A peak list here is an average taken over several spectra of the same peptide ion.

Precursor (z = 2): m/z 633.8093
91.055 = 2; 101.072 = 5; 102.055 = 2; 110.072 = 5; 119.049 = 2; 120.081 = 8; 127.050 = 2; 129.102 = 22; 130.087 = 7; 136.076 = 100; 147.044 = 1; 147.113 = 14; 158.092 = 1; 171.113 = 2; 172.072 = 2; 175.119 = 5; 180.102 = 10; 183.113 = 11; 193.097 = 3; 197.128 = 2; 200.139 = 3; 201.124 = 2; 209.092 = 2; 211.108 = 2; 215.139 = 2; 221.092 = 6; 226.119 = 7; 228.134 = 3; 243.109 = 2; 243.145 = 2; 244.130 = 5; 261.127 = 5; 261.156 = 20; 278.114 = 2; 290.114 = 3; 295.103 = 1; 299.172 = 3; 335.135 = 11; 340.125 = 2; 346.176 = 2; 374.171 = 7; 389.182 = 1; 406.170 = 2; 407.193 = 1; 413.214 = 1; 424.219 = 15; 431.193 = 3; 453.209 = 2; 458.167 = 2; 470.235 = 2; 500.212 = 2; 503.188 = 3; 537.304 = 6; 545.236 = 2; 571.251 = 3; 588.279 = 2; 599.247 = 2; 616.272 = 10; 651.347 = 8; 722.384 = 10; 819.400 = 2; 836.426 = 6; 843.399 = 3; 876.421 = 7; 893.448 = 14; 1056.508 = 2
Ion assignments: y1-H2O = 129.102, y1-NH3 = 130.087, Y immonium = 136.076, y1 = 147.113, internal-GN = 172.072, a2 = 183.113, b2-H2O = 193.097, internal-NL-CO = 200.139, b2 = 211.108, internal-YG = 221.092, internal-NL = 228.134, internal-GNA = 243.109, y2-H2O = 243.145, y2-NH3 = 244.130, y2 = 261.156, internal-YN = 278.114, internal-ANL = 299.172, internal-YGN = 335.135, a3 = 346.176, b3 = 374.171, internal-YGNA = 406.170, y3-NH3 = 407.193, internal-NANL = 413.214, y3 = 424.219, b4 = 431.193, y4 = 537.304, b5 = 545.236, a6 = 588.279, b6-NH3 = 599.247, b6 = 616.272, y5 = 651.347, y6 = 722.384, y7-NH3 = 819.400, y7 = 836.426, b8 = 843.399, y8-NH3 = 876.421, y8 = 893.448, y9 = 1056.508
Top candidate: Q[Gln->pyro-Glu]VYGNANLYNK, probability 99%
Modified residues: cyclisation to pyroglutamate on Q1
Monoisotopic mass: 1265.6041 Da
Share of listed intensity explained: 79%
Species: Escherichia coli
Order not fixed by the main ion series: Q1-V2

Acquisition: The biological material was derived from Escherichia coli. The experiment used HCD for fragmentation.